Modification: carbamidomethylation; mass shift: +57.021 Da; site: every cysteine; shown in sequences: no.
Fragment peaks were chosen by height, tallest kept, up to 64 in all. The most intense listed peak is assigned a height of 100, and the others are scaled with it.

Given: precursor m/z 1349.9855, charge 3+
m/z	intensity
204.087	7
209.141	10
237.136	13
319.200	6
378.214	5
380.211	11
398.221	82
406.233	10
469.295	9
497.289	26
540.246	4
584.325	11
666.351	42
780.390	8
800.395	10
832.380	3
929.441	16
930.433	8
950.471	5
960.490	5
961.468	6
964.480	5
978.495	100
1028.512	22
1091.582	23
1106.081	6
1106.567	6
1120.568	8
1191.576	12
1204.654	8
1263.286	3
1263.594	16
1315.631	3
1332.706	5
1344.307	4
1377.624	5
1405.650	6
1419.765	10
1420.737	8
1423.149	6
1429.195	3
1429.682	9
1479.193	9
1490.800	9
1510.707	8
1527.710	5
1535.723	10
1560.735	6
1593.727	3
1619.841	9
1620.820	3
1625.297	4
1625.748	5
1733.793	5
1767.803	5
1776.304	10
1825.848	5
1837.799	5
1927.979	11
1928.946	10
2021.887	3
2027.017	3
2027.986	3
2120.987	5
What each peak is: 319.200: y3; 406.233: y4; 666.351: y6; 780.390: y7; 978.495: y9; 1091.582: y10; 1204.654: y11; 1332.706: y12; 1419.765: y13; 1490.800: y14; 1619.841: y15; 1927.979: y18; 964.480: y18²⁺; 2027.017: y19; 1106.081: y21²⁺; 1429.195: y27²⁺; 1510.707: y28²⁺; 1776.304: y33²⁺; 1825.848: y34²⁺; 398.221: b3; 497.289: b4; 584.325: b5; 800.395: b7; 929.441: b8; 1028.512: b9; 1191.576: b10; 1377.624: b12; 1593.727: b14; 1837.799: b16; 2021.887: b18; 2120.987: b19; 1479.193: b27²⁺; 1535.723: b28²⁺; 960.490: y9-H2O; 961.468: y9-NH3; 1767.803: y33-NH3²⁺; 380.211: b3-H2O; 1625.748: b30-H2O²⁺; 469.295: a4; 1344.307: p-NH3³⁺; 209.141: internal HV-CO; 237.136: internal HV
Match: FIHVSTDEVYGETDEDALVGNHEASQLLPTNPYSATK
P(correct): 99%
Alternative assignments: nothing close
Share of listed intensity explained: 81% | Backbone bonds with an ion: 23 of 36 | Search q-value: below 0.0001 | Organism: Arabidopsis thaliana | Precursor neutral mass: 4046.935 Da | Stretches of unproven order: F1-H3, T6-D7, G11-E12, T13-D14, E15-D16, A17-L18, G20-H22, P29-T30, P32-Y33, A35-K37

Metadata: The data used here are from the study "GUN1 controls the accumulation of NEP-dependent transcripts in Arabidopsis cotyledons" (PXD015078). The material is from Arabidopsis thaliana. Experimental condition: strain: Col-0; genotype: wild type; material: seedlings (cotyledons); treatment: lincomycin; time: 6 days after sowing; extract: soluble protein fraction. Protein digestion was performed with trypsin. Instrument of acquisition: Q Exactive.